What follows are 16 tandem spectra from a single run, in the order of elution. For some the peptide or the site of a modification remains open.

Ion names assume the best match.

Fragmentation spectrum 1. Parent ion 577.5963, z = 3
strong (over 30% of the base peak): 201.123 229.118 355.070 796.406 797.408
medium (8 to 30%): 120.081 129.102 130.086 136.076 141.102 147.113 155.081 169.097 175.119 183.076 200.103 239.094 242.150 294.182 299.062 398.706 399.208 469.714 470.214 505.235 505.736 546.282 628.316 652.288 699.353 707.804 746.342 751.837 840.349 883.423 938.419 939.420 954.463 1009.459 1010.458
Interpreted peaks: 147.113: y1 +K, 294.182: y2 +F, 746.342: y5 +H[+57.0215]EE, 652.288: y10(2+), 751.837: y12(2+) +AQ, 229.118: b2 +DL, 129.102: y1-H2O, 130.086: y1-NH3, 707.804: y11-NH3(2+), 201.123: a2, 120.081: F immonium, 136.076: Y immonium
Candidate: DLAQYDAAHH[+57.0215]EEFK - 0.20; DLAQYDAAHHEE[+57.0215]FK - 0.10; DLAQYDAAHHE[+57.0215]EFK - 0.10; something unlisted - 0.60
Positional isomers that this scan does not fully resolve.
Precursor neutral mass: 1729.767 Da

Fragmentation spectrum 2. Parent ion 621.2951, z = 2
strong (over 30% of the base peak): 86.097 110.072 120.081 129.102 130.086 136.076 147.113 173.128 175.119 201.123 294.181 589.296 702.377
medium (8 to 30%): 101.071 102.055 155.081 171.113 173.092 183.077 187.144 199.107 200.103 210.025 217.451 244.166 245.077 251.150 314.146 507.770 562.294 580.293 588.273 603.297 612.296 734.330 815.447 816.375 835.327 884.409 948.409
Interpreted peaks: no assignments
Candidate: unidentified
Precursor neutral mass: 1240.576 Da

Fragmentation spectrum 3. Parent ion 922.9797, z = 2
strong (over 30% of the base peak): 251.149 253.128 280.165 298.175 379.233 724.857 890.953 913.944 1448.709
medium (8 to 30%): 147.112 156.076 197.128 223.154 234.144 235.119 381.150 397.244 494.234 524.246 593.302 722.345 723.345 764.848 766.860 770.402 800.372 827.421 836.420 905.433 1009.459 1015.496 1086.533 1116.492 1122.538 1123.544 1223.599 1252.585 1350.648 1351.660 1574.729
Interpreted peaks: 147.112: y1 +K, 234.144: y2 +S, 770.402: y8, 827.421: y9 +G, 1015.496: y11 +TS, 1086.533: y12 +A, 1223.599: y13 +H, 1351.660: y14 +Q, 1448.709: y15 +P, 724.857: y15(2+), 197.128: b2 +[+26.0157]-VA, 298.175: b3 +T, 397.244: b4 +V, 280.165: b3-H2O, 379.233: b4-H2O
Candidate: [+26.0157]-VATVPQHATSGPGPADVSK - 0.85; something unlisted - 0.15
Mods: an acetaldehyde adduct on the N-terminus; Matched intensity: 47%; Taxon: Mus musculus; Precursor neutral mass: 1843.945 Da

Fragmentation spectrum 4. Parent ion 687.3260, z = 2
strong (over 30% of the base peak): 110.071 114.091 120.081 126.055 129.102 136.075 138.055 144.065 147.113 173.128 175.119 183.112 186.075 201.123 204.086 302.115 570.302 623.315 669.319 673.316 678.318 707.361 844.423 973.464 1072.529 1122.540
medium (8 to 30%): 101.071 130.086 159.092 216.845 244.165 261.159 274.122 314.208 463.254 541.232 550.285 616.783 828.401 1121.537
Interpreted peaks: 175.119: y1 +R, 570.302: y4 +TFF, 707.361: y5 +H, 844.423: y6 +H, 973.464: y7 +E, 1072.529: y8 +V, 616.783: y9(2+) +C[+57.0215], 302.115: b2 +[+42.0106]-VC[+57.0215], 114.091: a1, 274.122: a2, 678.318: parent-H2O(2+), 110.071: H immonium, 120.081: F immonium
Candidate: [+42.0106]-VC[+57.0215]VEHHTFFR - 0.80; something unlisted - 0.20
Precursor neutral mass: 1372.637 Da

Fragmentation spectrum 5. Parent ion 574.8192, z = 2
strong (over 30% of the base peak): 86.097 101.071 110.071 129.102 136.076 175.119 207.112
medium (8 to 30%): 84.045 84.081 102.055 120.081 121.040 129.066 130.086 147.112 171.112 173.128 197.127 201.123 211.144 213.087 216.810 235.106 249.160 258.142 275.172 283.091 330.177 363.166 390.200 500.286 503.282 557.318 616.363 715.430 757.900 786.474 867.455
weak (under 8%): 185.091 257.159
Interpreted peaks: 147.112: y1 +K, 275.172: y2 +Q, 390.200: y3 +D, 503.282: y4 +L, 616.363: y5 +L, 715.430: y6 +V, 786.474: y7 +A, 235.106: b2 +AY, 363.166: b3 +Q, 129.102: y1-H2O, 130.086: y1-NH3, 257.159: y2-H2O, 258.142: y2-NH3, 207.112: a2, 171.112: internal AV, 84.045: Q-NH3 immonium, 84.081: K-NH3 immonium, 86.097: L/I immonium, 101.071: Q immonium, 136.076: Y immonium
Candidate: AYQAVLLDQK - 0.99
Mods: none; Matched intensity: 61%; Taxon: Mus musculus; Precursor neutral mass: 1147.624 Da

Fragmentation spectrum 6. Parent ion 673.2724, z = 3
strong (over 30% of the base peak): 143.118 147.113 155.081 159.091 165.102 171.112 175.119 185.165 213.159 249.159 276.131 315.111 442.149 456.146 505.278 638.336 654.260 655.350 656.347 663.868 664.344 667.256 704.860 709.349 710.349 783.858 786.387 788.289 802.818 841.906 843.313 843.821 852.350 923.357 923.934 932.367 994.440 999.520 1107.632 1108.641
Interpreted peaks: 147.113: y1 +K, 994.440: y9, 802.818: y14(2+), 852.350: y15(2+) +V, 932.367: y16(2+) +C[+57.0215], 654.260: y17(3+) +P, 155.081: b2 +GP, 315.111: b3 +C[+57.0215], 923.357: y16-H2O(2+), 159.091: W immonium
Candidate: GPC[+57.0215]VSENEIGTGGTC[+57.0215]QWK with a calcium ion in place of two protons (+37.947 Da); the site is not settled - 0.40; something unlisted - 0.60
Precursor neutral mass: 2016.795 Da

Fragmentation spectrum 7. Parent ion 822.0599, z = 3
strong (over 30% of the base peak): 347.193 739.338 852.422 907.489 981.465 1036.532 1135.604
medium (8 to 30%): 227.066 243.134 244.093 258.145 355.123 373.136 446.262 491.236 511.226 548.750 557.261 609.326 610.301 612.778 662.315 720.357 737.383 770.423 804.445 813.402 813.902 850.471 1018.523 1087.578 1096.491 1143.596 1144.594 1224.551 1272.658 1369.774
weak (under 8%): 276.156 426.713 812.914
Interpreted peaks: no assignments
Candidate: unidentified
Precursor neutral mass: 2463.158 Da

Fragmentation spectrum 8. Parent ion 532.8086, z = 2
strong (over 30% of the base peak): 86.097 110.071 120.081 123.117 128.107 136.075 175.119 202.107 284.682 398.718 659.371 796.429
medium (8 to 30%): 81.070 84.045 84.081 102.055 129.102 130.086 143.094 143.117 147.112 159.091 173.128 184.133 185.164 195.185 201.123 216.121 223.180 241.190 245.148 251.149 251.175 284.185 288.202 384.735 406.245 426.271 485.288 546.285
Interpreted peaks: 175.119: y1 +R, 288.202: y2 +L, 546.285: y4 +EE, 659.371: y5 +I, 796.429: y6 +H, 398.718: y6(2+), 406.245: b3 +[+42.0106]-LLH, 251.175: b2-H2O, 128.107: a1, 241.190: a2, 84.045: E-H2O immonium, 86.097: L/I immonium, 102.055: E immonium, 110.071: H immonium
Candidate: [+42.0106]-LLHIEELR - 0.45; something unlisted - 0.55
Precursor neutral mass: 1063.603 Da

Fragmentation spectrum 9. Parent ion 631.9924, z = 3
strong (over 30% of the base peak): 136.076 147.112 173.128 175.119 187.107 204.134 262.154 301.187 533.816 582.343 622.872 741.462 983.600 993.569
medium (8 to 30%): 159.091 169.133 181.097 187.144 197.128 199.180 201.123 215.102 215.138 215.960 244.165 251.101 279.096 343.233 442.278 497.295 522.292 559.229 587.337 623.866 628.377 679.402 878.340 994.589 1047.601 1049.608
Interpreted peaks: 147.112: y1 +K, 204.134: y2 +G, 301.187: y3 +P, 741.462: y7, 559.229: b4, 878.340: b7 +FGD, 187.107: y2-NH3, 279.096: b2-H2O, 136.076: Y immonium
Candidate: [+27.9949]-HMYVFGDFKDVLIPGK - 0.35; something unlisted - 0.65
Precursor neutral mass: 1892.955 Da

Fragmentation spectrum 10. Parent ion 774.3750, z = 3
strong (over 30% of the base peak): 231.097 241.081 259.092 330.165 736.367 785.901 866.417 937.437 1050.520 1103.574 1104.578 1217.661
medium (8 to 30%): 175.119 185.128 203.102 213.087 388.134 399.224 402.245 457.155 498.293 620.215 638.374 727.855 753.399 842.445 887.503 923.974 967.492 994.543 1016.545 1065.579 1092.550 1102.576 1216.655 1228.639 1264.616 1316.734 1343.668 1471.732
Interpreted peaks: 175.119: y1 +R, 402.245: y3 +QV, 638.374: y5 +HV, 753.399: y6 +D, 994.543: y8 +QL, 1065.579: y9 +A, 1228.639: y10 +Y, 1343.668: y11 +D, 1471.732: y12 +Q, 736.367: y12(2+), 785.901: y13(2+) +V, 842.445: y14(2+) +L, 923.974: y15(2+) +Y, 967.492: y16(2+) +S, 259.092: b2 +[+42.0106]-SE, 388.134: b3 +E, 727.855: y12-NH3(2+), 241.081: b2-H2O, 457.155: b4-H2O, 620.215: b5-H2O, 231.097: a2
Candidate: [+42.0106]-SEESYLVQDYAQLDHVQVR - 0.90
Mods: acetylation on the N-terminus; Matched intensity: 52%; Taxon: Mus musculus; Precursor neutral mass: 2320.103 Da

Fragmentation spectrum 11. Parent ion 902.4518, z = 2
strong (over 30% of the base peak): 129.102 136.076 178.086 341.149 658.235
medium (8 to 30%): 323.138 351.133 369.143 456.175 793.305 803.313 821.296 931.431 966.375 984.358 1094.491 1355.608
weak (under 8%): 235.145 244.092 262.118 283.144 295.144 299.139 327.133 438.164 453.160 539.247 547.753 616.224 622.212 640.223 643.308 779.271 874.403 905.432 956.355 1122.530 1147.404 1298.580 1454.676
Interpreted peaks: 643.308: b5, 129.102: y1-H2O, 283.144: b2-NH3, 1122.530: b9-H2O
Candidate: [+42.0106]-RTDDIPVWDQEFLK - 0.30; something unlisted - 0.70
Precursor neutral mass: 1802.889 Da

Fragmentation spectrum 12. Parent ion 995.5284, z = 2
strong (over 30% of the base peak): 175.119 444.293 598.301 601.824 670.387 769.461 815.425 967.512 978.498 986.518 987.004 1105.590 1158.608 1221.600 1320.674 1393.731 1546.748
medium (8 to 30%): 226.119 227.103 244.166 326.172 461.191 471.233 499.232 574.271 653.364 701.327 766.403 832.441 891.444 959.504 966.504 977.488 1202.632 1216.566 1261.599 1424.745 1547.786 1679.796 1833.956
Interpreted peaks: no assignments
Candidate: no confident match
Precursor neutral mass: 1989.042 Da

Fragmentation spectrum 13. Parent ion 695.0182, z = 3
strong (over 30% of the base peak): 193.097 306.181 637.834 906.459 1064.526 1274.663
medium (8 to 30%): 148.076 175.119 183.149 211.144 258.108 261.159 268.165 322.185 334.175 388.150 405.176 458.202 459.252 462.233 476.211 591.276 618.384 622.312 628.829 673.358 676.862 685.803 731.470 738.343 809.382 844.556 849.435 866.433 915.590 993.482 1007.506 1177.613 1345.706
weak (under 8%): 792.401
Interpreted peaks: 175.119: y1 +R, 322.185: y2 +F, 459.252: y3 +H, 622.312: y4 +Y, 849.435: y7 +GGL, 906.459: y8 +G, 1007.506: y9 +T, 1064.526: y10 +G, 1177.613: y11 +L, 1274.663: y12 +P, 637.834: y12(2+), 1345.706: y13 +A, 673.358: y13(2+), 334.175: b2 +[+57.0215]-YL, 462.233: b3 +Q, 591.276: b4 +E, 738.343: b5 +F, 809.382: b6 +A, 628.829: y12-H2O(2+), 866.433: y16-H2O(2+), 193.097: a1, 306.181: a2, 183.149: internal PL-CO, 211.144: internal PL, 258.108: internal QE, 268.165: internal PLG, 405.176: internal QEF, 476.211: internal QEFA
Candidate: [+57.0215]-YLQEFAPLGTGGGLYHFR - 0.75; something unlisted - 0.25
Precursor neutral mass: 2082.033 Da

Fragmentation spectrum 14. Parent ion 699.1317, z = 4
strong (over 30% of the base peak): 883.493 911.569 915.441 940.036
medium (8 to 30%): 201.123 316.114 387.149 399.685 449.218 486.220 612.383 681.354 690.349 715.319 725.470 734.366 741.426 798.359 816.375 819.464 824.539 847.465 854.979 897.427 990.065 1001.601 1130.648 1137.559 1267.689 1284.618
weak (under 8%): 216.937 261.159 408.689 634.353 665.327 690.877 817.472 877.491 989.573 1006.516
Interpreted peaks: no assignments
Candidate: no peptide assigned
Precursor neutral mass: 2792.498 Da

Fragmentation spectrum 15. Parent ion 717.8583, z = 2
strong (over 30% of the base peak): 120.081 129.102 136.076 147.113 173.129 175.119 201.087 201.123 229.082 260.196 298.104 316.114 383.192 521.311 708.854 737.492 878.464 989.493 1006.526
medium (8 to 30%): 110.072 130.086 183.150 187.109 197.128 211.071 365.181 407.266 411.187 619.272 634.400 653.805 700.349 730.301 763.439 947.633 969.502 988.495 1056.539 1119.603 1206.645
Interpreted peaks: 147.113: y1 +K, 260.196: y2 +L, 407.266: y3 +F, 521.311: y4 +N, 634.400: y5 +I, 763.439: y6 +E, 878.464: y7 +D, 1006.526: y8 +Q, 1119.603: y9 +L, 1206.645: y10 +S, 229.082: b2 +[+42.0106]-AD, 316.114: b3 +S, 129.102: y1-H2O, 130.086: y1-NH3, 988.495: y8-H2O, 989.493: y8-NH3, 211.071: b2-H2O, 298.104: b3-H2O, 411.187: b4-H2O, 201.087: a2, 708.854: parent-H2O(2+), 173.129: internal SL-CO, 201.123: internal SL, 120.081: F immonium
Candidate: [+42.0106]-ADSLQDEINFLK - 0.85; something unlisted - 0.15
Mods: acetylation on the N-terminus; Matched intensity: 72%; Taxon: Mus musculus; Precursor neutral mass: 1433.702 Da

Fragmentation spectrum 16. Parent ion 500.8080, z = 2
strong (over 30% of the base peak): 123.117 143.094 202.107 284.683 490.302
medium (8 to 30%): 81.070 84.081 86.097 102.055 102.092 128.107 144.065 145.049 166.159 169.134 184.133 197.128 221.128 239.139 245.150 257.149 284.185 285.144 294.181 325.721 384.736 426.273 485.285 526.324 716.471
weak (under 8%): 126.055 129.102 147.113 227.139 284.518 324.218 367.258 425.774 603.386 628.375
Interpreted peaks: 147.113: y1 +K, 294.181: y2 +F, 490.302: y4 +PV, 603.386: y5 +I, 716.471: y6 +L, 285.144: b2 +[+42.0106]-EI, 129.102: y1-H2O, 144.065: a1, 257.149: a2, 84.081: K-NH3 immonium, 86.097: L/I immonium, 102.055: E immonium
Candidate: [+42.0106]-EILIPVFK - 0.85; something unlisted - 0.15
Mods: acetylation on the N-terminus; Matched intensity: 27%; Taxon: Mus musculus; Precursor neutral mass: 999.601 Da

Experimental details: The sample was taken from Mus musculus. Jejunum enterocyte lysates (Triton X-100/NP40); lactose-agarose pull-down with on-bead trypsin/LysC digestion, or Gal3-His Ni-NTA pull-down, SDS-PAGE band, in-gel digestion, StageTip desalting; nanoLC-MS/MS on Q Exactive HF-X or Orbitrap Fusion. Conditions of this sample: strain: C57BL/6; material: jejunum enterocytes. The protease here was trypsin. How were the ions fragmented? By HCD.